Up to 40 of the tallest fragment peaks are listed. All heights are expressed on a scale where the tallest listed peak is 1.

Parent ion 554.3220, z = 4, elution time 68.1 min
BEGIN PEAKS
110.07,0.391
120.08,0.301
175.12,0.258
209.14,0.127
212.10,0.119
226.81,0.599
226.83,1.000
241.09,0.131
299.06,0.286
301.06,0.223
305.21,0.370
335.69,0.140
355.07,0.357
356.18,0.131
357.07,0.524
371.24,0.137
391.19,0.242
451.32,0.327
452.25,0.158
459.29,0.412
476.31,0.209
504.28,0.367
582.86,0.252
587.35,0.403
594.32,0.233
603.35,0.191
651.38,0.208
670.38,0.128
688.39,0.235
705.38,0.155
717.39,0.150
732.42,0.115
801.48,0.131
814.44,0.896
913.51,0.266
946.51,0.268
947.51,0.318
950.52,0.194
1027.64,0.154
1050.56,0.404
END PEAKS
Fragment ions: 175.12 -> y1+ +R, 391.19 -> y3+ +SE, 504.28 -> y4+ +L, 603.35 -> y5+ +V, 717.39 -> y6+ +N, 814.44 -> y7+ +P, 913.51 -> y8+ +V, 1050.56 -> y9+ +H, 594.32 -> y10++ +H, 459.29 -> b2+ +[TMTpro]-PG, 587.35 -> b3+ +Q, 688.39 -> b4+ +T, 801.48 -> b5+ +L, 1027.64 -> b7+ +LL, 582.86 -> b8++ +H, 651.38 -> b9++ +H, 670.38 -> b4-H2O+, 212.10 -> internal-PN, 110.07 -> Imm-H, 305.21 -> tag ion
Proposed peptide: [TMTpro]-PGQTLLLHHVPNVLSER 0.99
Modifications: a TMTpro tag on the N-terminus
Chemical formula: C93[13C]7H165N27[15N]2O27
Calculated mass: 2213.2605 Da
Bonds covered: 13 of 16
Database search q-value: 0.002

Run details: Digestion: trypsin. These spectra were measured on Orbitrap Fusion Lumos.